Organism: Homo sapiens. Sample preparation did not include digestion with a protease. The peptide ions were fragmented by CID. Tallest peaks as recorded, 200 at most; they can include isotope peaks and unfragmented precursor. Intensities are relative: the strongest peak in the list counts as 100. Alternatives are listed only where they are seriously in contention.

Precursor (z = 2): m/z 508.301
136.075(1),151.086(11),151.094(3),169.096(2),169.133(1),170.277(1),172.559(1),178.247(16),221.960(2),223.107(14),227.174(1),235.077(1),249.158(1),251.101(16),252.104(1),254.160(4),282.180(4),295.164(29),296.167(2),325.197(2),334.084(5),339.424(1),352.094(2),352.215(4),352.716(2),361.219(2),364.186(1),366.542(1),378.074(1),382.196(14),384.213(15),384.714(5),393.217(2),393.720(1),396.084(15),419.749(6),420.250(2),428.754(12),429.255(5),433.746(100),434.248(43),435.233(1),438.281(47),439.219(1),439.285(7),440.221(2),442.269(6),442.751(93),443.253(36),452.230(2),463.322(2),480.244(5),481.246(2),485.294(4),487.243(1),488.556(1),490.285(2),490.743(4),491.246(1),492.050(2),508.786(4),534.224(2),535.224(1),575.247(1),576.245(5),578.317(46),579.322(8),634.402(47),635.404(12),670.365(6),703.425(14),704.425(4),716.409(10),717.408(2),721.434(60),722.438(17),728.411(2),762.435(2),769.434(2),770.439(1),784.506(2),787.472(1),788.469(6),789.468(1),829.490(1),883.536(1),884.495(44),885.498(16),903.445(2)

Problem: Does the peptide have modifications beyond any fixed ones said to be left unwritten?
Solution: Negative.

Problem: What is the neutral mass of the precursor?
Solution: Evaluating 2 × (m/z − 1.00728) gives 1014.587 Da.

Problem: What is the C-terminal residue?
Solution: The residue is leucine or isoleucine (L/I).

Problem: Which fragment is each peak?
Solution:
295.164  y2
382.196  y3
578.317  y5
762.435  y7
254.160  b2
325.197  b3
438.281  b4
634.402  b6
721.434  b7
361.219  b7++
884.495  b8
442.751  b8++
364.186  y3-H2O
703.425  b7-H2O
352.215  b7-H2O++
433.746  b8-H2O++
169.096  int PA
223.107  int SY-CO
251.101  int SY
282.180  int PAL
136.075  Imm-Y
252.104  int SY isotope
296.167  y2 isotope
352.716  b7-H2O++ isotope
434.248  b8-H2O++ isotope
439.285  b4 isotope
443.253  b8++ isotope
579.322  y5 isotope
635.404  b6 isotope
704.425  b7-H2O isotope
722.438  b7 isotope
885.498  b8 isotope

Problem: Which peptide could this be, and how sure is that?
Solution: RPALPVSYL (99%)

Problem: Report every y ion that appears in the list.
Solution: y2, y3, y5 and y7.

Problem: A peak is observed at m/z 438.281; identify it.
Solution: It is b4 at m/z 438.281: the first 4 residues (RPAL), charge 1+.